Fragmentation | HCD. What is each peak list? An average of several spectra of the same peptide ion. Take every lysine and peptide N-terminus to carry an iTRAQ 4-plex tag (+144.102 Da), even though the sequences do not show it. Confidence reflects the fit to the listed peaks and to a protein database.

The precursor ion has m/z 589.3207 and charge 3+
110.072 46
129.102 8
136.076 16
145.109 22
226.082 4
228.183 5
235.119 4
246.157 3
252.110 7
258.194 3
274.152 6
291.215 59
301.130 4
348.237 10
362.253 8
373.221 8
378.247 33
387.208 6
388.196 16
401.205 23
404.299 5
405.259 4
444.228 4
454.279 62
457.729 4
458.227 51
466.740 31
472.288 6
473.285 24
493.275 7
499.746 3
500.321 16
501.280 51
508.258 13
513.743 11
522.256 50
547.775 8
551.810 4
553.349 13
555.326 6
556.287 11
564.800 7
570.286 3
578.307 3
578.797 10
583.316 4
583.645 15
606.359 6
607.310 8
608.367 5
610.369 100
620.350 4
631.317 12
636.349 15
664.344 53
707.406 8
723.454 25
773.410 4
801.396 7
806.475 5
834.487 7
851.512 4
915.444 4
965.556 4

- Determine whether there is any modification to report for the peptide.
  None.

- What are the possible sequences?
  ENIYHNQIGVYK
Assignment confidence: firm, 99%

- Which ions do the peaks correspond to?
  immonium H: 110.072
immonium Y: 136.076
intact tag: 145.109
a1: 246.157
internal HN: 252.110
b1: 274.152
y1: 291.215
internal YH: 301.130
b2: 388.196
b5(2+): 401.205
y2: 454.279
b6(2+): 458.227
a3: 473.285
b3: 501.280
b7-NH3(2+): 513.743
b7(2+): 522.256
y8(2+): 551.810
y3: 553.349
b8-NH3(2+): 570.286
b8(2+): 578.797
p-H2O(3+): 583.316
p-NH3(3+): 583.645
b9(2+): 607.310
y4: 610.369
a4: 636.349
b4: 664.344
y5: 723.454
a5: 773.410
b5: 801.396
y6-NH3: 834.487
y6: 851.512
b6: 915.444
y7: 965.556

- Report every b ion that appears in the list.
  b1, b2, b3, b4, b5, b6, b7, b8 and b9.

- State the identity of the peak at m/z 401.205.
  The annotation at m/z 401.205 is b5(2+), which stands for the first 5 residues (ENIYH), charge 2+.

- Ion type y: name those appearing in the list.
  y1, y2, y3, y4, y5, y6, y7 and y8.